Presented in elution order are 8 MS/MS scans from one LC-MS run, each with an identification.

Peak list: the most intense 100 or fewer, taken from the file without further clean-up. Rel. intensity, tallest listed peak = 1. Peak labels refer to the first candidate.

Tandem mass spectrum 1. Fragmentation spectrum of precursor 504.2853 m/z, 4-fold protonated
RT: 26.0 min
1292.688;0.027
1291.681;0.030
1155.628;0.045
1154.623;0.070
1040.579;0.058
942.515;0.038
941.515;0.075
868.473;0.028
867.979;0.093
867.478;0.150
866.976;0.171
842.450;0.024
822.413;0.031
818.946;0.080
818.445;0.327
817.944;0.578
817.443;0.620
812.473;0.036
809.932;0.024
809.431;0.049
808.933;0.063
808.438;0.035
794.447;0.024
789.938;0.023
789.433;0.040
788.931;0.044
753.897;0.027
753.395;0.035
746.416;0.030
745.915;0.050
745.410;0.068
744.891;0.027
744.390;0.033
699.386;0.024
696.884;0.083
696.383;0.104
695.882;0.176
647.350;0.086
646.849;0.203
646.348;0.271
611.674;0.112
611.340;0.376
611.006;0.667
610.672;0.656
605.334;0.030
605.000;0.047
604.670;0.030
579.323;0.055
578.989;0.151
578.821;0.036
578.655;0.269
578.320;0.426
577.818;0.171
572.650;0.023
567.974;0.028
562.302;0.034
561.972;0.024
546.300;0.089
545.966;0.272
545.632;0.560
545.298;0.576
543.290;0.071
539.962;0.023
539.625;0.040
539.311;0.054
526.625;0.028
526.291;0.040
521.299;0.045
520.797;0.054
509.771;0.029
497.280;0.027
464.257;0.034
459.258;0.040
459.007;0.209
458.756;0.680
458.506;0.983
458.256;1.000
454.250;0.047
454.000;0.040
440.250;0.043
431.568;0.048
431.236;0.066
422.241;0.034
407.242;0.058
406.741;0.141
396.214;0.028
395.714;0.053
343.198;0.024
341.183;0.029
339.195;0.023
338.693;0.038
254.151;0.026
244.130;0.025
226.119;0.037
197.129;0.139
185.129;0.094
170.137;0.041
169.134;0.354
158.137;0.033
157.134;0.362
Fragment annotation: 157.134 a2; 158.137 a2 M+1; 169.134 internal PV-CO; 170.137 internal PV-CO M+1; 185.129 b2; 197.129 internal PV; 244.130 y3-NH3; 254.151 internal PVG; 341.183 internal PVGS; 343.198 internal VGSV; 406.741 y8++; 407.242 y8++ M+1; 431.236 y12+++; 431.568 y12+++ M+1; 440.250 internal PVGSV; 458.256 y18++++; 458.506 y18++++ M+1; 458.756 y18++++ M+2; 459.007 y18++++ M+3; 464.257 y13+++; 497.280 y14+++; 520.797 y10++; 521.299 y10++ M+1; 526.291 y15+++; 526.625 y15+++ M+1; 543.290 y6; 545.298 y16+++; 545.632 y16+++ M+1; 545.966 y16+++ M+2; 546.300 y16+++ M+3; 577.818 y11++; 578.320 y17+++; 578.655 y17+++ M+1; 578.989 y17+++ M+2; 579.323 y17+++ M+3; 610.672 y18+++; 611.006 y18+++ M+1; 611.340 y18+++ M+2; 611.674 y18+++ M+3; 646.348 y12++; 646.849 y12++ M+1; 647.350 y12++ M+2; 695.882 y13++; 696.383 y13++ M+1; 696.884 y13++ M+2; 699.386 y7; 745.410 y14++; 745.915 y14++ M+1; 746.416 y14++ M+2; 788.931 y15++; 789.433 y15++ M+1; 789.938 y15++ M+2; 808.438 y16-H2O++; 808.933 y16-NH3++; 809.431 y16-NH3++ M+1; 809.932 y16-NH3++ M+2; 812.473 y8; 817.443 y16++; 817.944 y16++ M+1; 818.445 y16++ M+2; 818.946 y16++ M+3; 866.976 y17++; 867.478 y17++ M+1; 867.979 y17++ M+2; 868.473 y17++ M+3; 941.515 y9; 942.515 y9 M+1; 1040.579 y10; 1154.623 y11; 1155.628 y11 M+1; 1291.681 y12; 1292.688 y12 M+1
Sequences that fit:
- AIPVGSVVHNVELRPGQGGK (confidence 0.99)
Backbone bonds with an ion: 13 of 19
Taxon: Ferrimicrobium acidiphilum
Residues the ladder does not order: A1-I2, P15-K20

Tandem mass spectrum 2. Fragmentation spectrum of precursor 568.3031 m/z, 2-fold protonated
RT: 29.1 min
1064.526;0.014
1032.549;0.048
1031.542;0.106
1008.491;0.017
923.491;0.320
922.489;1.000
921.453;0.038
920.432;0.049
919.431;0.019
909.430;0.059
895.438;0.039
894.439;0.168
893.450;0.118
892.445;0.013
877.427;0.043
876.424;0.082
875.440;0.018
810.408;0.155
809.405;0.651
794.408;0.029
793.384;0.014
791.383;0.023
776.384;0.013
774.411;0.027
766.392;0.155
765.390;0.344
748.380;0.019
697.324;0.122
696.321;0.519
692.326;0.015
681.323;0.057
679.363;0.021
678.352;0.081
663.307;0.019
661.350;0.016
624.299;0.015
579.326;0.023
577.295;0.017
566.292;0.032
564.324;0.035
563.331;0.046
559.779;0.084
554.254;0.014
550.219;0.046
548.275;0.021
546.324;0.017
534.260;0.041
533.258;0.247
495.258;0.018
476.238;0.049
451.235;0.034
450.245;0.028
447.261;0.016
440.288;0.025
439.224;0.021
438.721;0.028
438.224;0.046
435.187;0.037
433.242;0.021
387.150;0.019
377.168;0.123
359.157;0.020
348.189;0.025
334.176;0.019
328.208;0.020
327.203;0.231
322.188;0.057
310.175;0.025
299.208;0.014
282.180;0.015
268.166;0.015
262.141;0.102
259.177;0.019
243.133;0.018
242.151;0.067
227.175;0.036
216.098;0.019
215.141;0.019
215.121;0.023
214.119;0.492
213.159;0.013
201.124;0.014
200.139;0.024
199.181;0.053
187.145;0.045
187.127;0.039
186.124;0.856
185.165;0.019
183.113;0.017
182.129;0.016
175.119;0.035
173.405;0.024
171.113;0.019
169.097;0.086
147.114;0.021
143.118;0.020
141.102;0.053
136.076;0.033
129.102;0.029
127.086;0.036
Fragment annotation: 129.102 y1-H2O; 136.076 imm. Y; 147.114 y1; 185.165 internal VI-CO; 186.124 a2; 187.127 a2 M+1; 199.181 internal IL-CO; 213.159 internal VI; 214.119 b2; 215.121 b2 M+1; 227.175 internal IL; 262.141 y2; 299.208 a3; 310.175 b3-NH3; 327.203 b3; 328.208 b3 M+1; 334.176 internal LYG; 359.157 y3-H2O; 377.168 y3; 387.150 internal GVDD; 433.242 internal LYGV; 435.187 internal YGVD; 440.288 b4; 447.261 internal ILYG; 476.238 y4; 533.258 y5; 534.260 y5 M+1; 696.321 y6; 697.324 y6 M+1; 809.405 y7; 810.408 y7 M+1; 922.489 y8; 923.491 y8 M+1
Sequences that fit:
- NVILYGVDDK (confidence 0.99)
Backbone bonds with an ion: 8 of 9
Taxon: Ferrimicrobium acidiphilum
Residues the ladder does not order: N1-V2
Likely also present: QVDLDAFSNK, 2+, precursor 568.78. Ions: 348.189 y3; 495.258 y4; 566.292 y5; 681.323 y6; 794.408 y7; 909.430 y8

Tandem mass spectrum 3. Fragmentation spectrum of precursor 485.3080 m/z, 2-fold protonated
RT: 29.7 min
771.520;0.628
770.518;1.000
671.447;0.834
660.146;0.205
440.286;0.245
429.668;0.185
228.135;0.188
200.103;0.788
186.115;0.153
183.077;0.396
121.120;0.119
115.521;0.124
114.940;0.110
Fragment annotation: 183.077 b2-NH3; 200.103 b2; 228.135 internal QV; 440.286 internal VLNL; 671.447 y6; 770.518 y7; 771.520 y7 M+1
Sequences that fit:
- AQVLNLIAK (confidence 0.90)
Backbone bonds with an ion: 2 of 8
Taxon: Ferrimicrobium acidiphilum
Residues the ladder does not order: A1-Q2, L4-K9

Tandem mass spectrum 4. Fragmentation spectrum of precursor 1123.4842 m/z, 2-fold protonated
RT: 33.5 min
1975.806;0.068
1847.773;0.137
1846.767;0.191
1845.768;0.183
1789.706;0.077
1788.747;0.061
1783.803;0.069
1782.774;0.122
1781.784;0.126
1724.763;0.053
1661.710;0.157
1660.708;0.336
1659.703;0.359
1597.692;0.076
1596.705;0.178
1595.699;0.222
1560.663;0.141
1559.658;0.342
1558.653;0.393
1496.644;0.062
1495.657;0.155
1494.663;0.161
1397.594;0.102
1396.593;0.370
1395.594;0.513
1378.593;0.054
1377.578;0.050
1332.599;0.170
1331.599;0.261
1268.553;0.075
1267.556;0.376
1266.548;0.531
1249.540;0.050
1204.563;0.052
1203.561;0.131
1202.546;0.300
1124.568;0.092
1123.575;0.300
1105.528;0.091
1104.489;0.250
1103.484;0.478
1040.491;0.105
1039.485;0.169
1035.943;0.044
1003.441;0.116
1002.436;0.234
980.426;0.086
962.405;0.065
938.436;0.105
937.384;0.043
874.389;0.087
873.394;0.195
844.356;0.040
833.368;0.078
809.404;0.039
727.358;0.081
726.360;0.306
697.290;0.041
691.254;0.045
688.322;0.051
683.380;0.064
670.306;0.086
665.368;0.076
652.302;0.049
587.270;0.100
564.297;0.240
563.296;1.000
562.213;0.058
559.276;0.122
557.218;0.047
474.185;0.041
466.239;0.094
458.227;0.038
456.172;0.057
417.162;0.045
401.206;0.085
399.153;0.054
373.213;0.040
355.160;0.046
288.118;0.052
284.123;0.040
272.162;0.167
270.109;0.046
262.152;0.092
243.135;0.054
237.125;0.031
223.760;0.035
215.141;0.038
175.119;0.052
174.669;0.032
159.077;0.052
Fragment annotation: 159.077 b2; 175.119 y1; 215.141 internal IE-CO; 243.135 internal IE; 262.152 y2; 270.109 internal GET-H2O; 272.162 b3; 288.118 internal GET; 401.206 b4; 417.162 internal EGET; 458.227 b5; 466.239 y4; 559.276 a6; 563.296 y5; 564.297 y5 M+1; 587.270 b6; 670.306 b7-H2O; 688.322 b7; 726.360 y6; 727.358 y6 M+1; 833.368 b8-H2O; 873.394 y7; 938.436 y8-CH4SO; 962.405 b9-H2O; 980.426 b9; 1002.436 y8; 1003.441 y8 M+1; 1035.943 y17-NH3++; 1039.485 y9-CH4SO; 1040.491 y9-CH4SO M+1; 1103.484 y9; 1104.489 y9 M+1; 1202.546 y10-CH4SO; 1266.548 y10; 1267.556 y10 M+1; 1268.553 y10 M+2; 1331.599 y11-CH4SO; 1332.599 y11-CH4SO M+1; 1377.578 y11-H2O; 1378.593 y11-H2O M+1; 1395.594 y11; 1396.593 y11 M+1; 1397.594 y11 M+2; 1494.663 y12-CH4SO; 1495.657 y12-CH4SO M+1; 1558.653 y12; 1559.658 y12 M+1; 1560.663 y12 M+2; 1595.699 y13-CH4SO; 1596.705 y13-CH4SO M+1; 1659.703 y13; 1660.708 y13 M+1; 1661.710 y13 M+2; 1788.747 y14; 1845.768 y15; 1846.767 y15 M+1; 1847.773 y15 M+2
Sequences that fit:
- SAIEGETYEYTEM(ox)YPGFSR (confidence 0.99)
Backbone bonds with an ion: 16 of 18
Taxon: Ferrimicrobium acidiphilum
Residues the ladder does not order: S1-A2, G16-F17

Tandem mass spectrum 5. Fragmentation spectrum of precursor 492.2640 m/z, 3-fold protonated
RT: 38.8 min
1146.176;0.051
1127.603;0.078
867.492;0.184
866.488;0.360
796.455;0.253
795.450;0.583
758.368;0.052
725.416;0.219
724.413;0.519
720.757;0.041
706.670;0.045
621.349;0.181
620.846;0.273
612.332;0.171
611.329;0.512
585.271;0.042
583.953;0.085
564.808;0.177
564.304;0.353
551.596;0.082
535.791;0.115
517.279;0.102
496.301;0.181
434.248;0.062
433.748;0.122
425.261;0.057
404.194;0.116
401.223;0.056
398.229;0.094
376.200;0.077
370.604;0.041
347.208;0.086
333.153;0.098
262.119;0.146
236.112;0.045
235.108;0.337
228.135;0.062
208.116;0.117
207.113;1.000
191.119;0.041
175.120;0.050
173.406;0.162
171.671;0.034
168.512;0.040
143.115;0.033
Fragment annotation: 175.120 y1; 207.113 a2; 208.116 a2 M+1; 228.135 internal LGG; 235.108 b2; 236.112 b2 M+1; 262.119 internal GGF; 398.229 y7++; 425.261 y3; 433.748 y8++; 434.248 y8++ M+1; 496.301 y4; 535.791 y10++; 564.304 y11++; 564.808 y11++ M+1; 611.329 y5; 612.332 y5 M+1; 620.846 y12++; 621.349 y12++ M+1; 724.413 y6; 725.416 y6 M+1; 795.450 y7; 796.455 y7 M+1; 866.488 y8; 867.492 y8 M+1; 1127.603 y11
Sequences that fit:
- SFLGGFAAIDAHLR (confidence 0.99)
Backbone bonds with an ion: 10 of 13
Taxon: Ferrimicrobium acidiphilum
Residues the ladder does not order: S1-F2, G5-F6, H12-L13

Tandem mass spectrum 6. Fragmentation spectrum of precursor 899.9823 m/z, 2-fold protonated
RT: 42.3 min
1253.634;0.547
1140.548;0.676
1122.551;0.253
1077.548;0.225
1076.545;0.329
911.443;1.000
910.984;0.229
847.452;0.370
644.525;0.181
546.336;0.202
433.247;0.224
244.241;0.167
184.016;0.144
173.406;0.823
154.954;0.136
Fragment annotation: 433.247 b4; 911.443 y7; 1076.545 y9-CH4SO; 1077.548 y9-CH4SO M+1; 1140.548 y9; 1253.634 y10
Sequences that fit:
- VGYLLITQPFPTM(ox)FR (confidence 0.90)
Backbone bonds with an ion: 4 of 14
Taxon: Ferrimicrobium acidiphilum
Residues the ladder does not order: V1-L4, T7-Q8, P9-R15

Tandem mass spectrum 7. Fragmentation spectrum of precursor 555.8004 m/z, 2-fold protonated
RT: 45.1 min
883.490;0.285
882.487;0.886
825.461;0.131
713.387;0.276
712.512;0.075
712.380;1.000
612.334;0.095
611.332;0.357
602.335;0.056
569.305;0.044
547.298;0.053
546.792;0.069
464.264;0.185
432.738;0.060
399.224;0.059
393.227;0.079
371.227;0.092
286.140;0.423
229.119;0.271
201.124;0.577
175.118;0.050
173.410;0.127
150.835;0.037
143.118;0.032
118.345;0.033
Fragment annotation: 175.118 y1; 201.124 a2; 229.119 b2; 286.140 b3; 393.227 y3; 399.224 b4; 432.738 y8-H2O++; 464.264 y4; 546.792 precursor-H2O++; 547.298 precursor-H2O++ M+1; 611.332 y5; 612.334 y5 M+1; 712.380 y6; 713.387 y6 M+1; 825.461 y7; 882.487 y8; 883.490 y8 M+1
Sequences that fit:
- DLGLTFAAFR (confidence 0.99)
Backbone bonds with an ion: 7 of 9
Taxon: Ferrimicrobium acidiphilum
Residues the ladder does not order: D1-L2, A8-F9

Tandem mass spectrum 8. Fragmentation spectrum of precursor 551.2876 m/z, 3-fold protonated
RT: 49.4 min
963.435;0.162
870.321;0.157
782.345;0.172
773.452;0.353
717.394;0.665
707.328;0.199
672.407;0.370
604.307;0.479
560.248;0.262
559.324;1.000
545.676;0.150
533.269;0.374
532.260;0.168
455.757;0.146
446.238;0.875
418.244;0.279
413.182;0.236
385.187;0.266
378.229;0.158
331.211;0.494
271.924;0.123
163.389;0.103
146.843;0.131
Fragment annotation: 331.211 y3; 378.229 y7-H2O++; 413.182 b4-H2O; 446.238 y4; 455.757 y9-NH3++; 559.324 y5; 560.248 b5-H2O; 672.407 y6; 707.328 b6-H2O; 773.452 y7; 782.345 b7
Sequences that fit:
- EPGFFFGPTLIDGVR (confidence 0.90)
Backbone bonds with an ion: 6 of 14
Taxon: Ferrimicrobium acidiphilum
Residues the ladder does not order: E1-G7, G13-R15

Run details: The sample was prepared from Ferrimicrobium acidiphilum DSM 19497. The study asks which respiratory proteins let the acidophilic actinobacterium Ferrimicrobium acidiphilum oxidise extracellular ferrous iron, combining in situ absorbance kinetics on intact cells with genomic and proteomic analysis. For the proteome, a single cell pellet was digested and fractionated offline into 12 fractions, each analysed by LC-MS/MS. The protein sample was treated with trypsin for digestion. Spectra were acquired by HCD fragmentation; the instrument was Orbitrap Fusion.